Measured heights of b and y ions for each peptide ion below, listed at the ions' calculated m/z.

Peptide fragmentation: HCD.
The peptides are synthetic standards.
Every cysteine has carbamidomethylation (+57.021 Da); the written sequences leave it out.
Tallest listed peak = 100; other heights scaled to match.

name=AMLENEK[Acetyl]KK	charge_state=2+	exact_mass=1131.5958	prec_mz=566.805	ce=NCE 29
peak_mz	Relative intensity	Ion
147.113	16	y1+
203.085	60	b2+
275.208	8	y2+
316.169	14	b3+
344.703	2	y5++
409.224	6	y6++
445.212	3	b4+
445.313	8	y3+
465.766	100	y7++
531.287	50	y8++
574.356	10	y4+
688.399	43	y5+
817.441	64	y6+
858.403	2	b7+
930.525	90	y7+
1061.566	2	y8+

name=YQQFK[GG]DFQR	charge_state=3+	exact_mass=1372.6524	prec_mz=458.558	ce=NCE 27
peak_mz	Relative intensity	Ion
175.119	14	y1+
225.627	2	y3++
283.140	1	y4++
292.129	36	b2+
303.178	21	y2+
404.209	18	y5++
405.201	2	b5++
420.188	20	b3+
450.246	48	y3+
462.714	2	b6++
477.743	17	y6++
541.773	4	y7++
565.273	100	y4+
567.256	13	b4+
605.802	3	y8++
807.411	8	y5+
954.479	4	y6+

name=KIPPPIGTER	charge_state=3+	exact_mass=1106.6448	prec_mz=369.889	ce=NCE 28
peak_mz	Relative intensity	Ion
175.119	16	y1+
218.650	12	b4++
242.186	3	b2+
267.176	5	b5++
304.162	4	y2+
339.239	28	b3+
385.214	4	y7++
405.209	6	y3+
433.740	2	y8++
436.292	55	b4+
462.231	100	y4+
490.282	2	y9++
575.315	24	y5+
672.367	13	y6+

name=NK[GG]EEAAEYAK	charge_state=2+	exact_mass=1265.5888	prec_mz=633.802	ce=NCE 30
peak_mz	Relative intensity	Ion
147.113	14	y1+
218.150	14	y2+
357.188	35	b2+
381.213	22	y3+
486.231	15	b3+
510.256	15	y4+
576.780	64	y9++
581.293	20	y5+
615.273	4	b4+
652.330	31	y6+
686.310	4	b5+
757.348	3	b6+
781.373	53	y7+
886.390	6	b7+
910.415	100	y8+
1049.453	4	b8+
1120.491	4	b9+
1152.553	3	y9+

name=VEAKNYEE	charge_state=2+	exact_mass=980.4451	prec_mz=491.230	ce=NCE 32
peak_mz	Relative intensity	Ion
148.060	68	y1+
229.118	87	b2+
277.103	8	y2+
300.155	6	b3+
417.703	3	b7++
542.293	11	b5+
554.209	9	y4+
682.304	28	y5+
705.357	20	b6+
753.341	100	y6+
834.399	11	b7+
882.384	60	y7+

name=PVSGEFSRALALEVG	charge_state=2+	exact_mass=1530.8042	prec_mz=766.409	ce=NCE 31
peak_mz	Relative intensity	Ion
175.108	34	y2+
197.128	83	b2+
284.160	22	b3+
304.150	6	y3+
341.182	7	b4+
430.717	4	b8++
466.235	14	b9++
470.225	10	b5+
522.777	27	b10++
558.296	100	b11++
614.838	51	b12++
617.293	6	b6+
679.359	100	b13++
728.893	10	b14++
860.426	9	b8+
915.526	7	y9+
931.463	7	b9+
1044.547	25	b10+
1062.594	12	y10+
1115.584	45	b11+
1228.668	31	b12+
1248.658	16	y12+
1335.690	80	y13+
1357.711	41	b13+
1434.759	6	y14+

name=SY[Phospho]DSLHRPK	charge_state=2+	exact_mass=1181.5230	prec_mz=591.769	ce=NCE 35
peak_mz	Relative intensity	Ion
147.113	15	y1+
244.166	69	y2+
325.708	7	y5++
331.069	80	b2+
400.267	65	y3+
426.738	9	y7++
446.096	67	b3+
533.128	32	b4+
537.326	100	y4+
548.253	15	y8++
650.410	32	y5+
737.442	66	y6+
783.271	8	b6+
852.469	70	y7+
939.372	33	b7+

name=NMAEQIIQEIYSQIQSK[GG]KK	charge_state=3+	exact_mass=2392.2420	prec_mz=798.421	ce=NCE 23
peak_mz	Relative intensity	Ion
246.091	37	b2+
317.128	18	b3+
446.170	11	b4+
530.809	1	y8++
574.229	6	b5+
604.378	1	y4+
612.341	2	y9++
687.313	11	b6+
733.404	5	y11++
797.433	19	y12++
800.397	3	b7+
853.975	46	y13++
910.517	29	y14++
974.547	34	y15++
1039.068	51	y16++
1074.587	100	y17++

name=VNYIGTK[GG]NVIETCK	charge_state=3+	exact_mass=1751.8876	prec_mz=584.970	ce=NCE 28
peak_mz	Relative intensity	Ion
147.113	8	y1+
214.119	88	b2+
307.143	17	y2+
325.663	5	y5++
375.197	1	y6++
377.182	49	b3+
408.191	35	y3+
445.740	1	b7++
490.266	6	b4+
502.762	2	b8++
537.234	66	y4+
547.287	2	b5+
552.296	3	b9++
553.287	17	y8++
603.811	18	y9++
632.322	80	y10++
648.335	3	b6+
650.318	100	y5+
688.864	56	y11++
749.386	21	y6+
770.395	50	y12++
827.417	20	y13++
863.429	31	y7+
890.473	7	b7+
1004.516	6	b8+
1103.584	3	b9+
1105.567	6	y8+
1206.615	4	y9+
1263.636	22	y10+
1376.720	2	y11+

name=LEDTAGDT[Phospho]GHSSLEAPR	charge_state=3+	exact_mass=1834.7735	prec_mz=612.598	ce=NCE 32
peak_mz	Relative intensity	Ion
175.119	38	y1+
243.134	86	b2+
272.172	32	y2+
343.209	55	y3+
358.161	36	b3+
448.733	11	y8++
472.251	32	y4+
477.244	21	y9++
585.336	19	y5+
653.775	55	y12++
672.367	39	y6+
689.293	46	y13++
739.817	62	y14++
759.400	100	y7+
797.331	56	y15++
861.852	19	y16++
896.458	40	y8+
953.480	38	y9+

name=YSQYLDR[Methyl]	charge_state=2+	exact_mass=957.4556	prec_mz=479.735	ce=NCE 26
peak_mz	Relative intensity	Ion
189.135	16	y1+
251.103	29	b2+
304.162	21	y2+
354.687	12	y5++
379.161	9	b3+
398.203	6	y6++
417.246	42	y3+
542.225	3	b4+
580.309	100	y4+
708.367	70	y5+
795.400	86	y6+

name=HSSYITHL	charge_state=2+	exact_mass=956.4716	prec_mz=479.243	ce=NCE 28
peak_mz	Relative intensity	Ion
132.102	42	y1+
225.098	72	b2+
269.161	100	y2+
370.208	43	y3+
413.696	71	b7++
475.194	15	b4+
588.278	21	b5+
689.325	77	b6+
733.388	38	y6+
820.420	89	y7+

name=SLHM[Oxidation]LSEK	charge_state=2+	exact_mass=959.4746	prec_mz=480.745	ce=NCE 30
peak_mz	Relative intensity	Ion
147.113	40	y1+
201.123	15	b2+
276.155	8	y2+
338.182	27	b3+
363.187	11	y3+
380.687	100	y6++
437.229	13	y7++
476.271	17	y4+
485.218	14	b4+
598.302	7	b5+
623.307	28	y5+
760.366	44	y6+
814.376	5	b7+